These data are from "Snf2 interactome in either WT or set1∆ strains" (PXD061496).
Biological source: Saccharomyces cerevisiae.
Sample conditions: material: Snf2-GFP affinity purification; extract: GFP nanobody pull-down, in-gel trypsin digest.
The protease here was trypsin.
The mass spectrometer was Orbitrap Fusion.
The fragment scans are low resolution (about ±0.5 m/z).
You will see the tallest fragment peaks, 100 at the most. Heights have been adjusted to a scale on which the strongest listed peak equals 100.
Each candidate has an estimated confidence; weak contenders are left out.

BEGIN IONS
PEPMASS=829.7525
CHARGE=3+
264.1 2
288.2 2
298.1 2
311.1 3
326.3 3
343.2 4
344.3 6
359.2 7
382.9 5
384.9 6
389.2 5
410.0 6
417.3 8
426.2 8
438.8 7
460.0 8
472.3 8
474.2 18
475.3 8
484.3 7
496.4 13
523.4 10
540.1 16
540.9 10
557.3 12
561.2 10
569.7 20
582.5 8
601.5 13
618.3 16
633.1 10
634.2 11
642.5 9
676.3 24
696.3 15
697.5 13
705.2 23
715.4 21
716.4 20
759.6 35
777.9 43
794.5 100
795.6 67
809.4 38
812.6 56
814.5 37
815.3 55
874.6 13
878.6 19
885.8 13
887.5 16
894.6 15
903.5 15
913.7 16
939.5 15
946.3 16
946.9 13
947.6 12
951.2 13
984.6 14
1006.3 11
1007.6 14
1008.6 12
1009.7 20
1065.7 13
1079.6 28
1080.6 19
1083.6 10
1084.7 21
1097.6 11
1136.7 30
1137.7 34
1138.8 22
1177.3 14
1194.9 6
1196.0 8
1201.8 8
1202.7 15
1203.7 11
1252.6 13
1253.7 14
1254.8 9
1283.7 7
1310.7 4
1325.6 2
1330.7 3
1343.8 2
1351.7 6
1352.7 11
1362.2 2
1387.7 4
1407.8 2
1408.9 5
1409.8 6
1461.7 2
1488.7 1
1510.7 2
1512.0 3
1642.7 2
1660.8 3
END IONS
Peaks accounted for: 288.2 y2 +LR | 417.3 y3 +E | 1079.6 y9 | 1136.7 y10 +G | 1660.8 y16 | 298.1 b3 +TPV | 1137.7 b12 | 569.7 b12^2 | 1252.6 b13 +D | 1351.7 b14 +V | 1408.9 b15 +G | 705.2 b15^2 | 676.3 y12^2 or b14^2 | 696.3 b7 or b15-H2O^2 | 1080.6 y9+i | 1138.8 b12+i | 1409.8 b15+i
Sequence: TPVPSTLMPGGVDVGPSVESYELR (fairly high, 90%)
Molecular formula: C109H175N27O37S
Precursor error: -0.2 ppm
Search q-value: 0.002
Residues whose order the peaks leave open: T1-V3, P4-M8, P9-V12, P16-Y21, L23-R24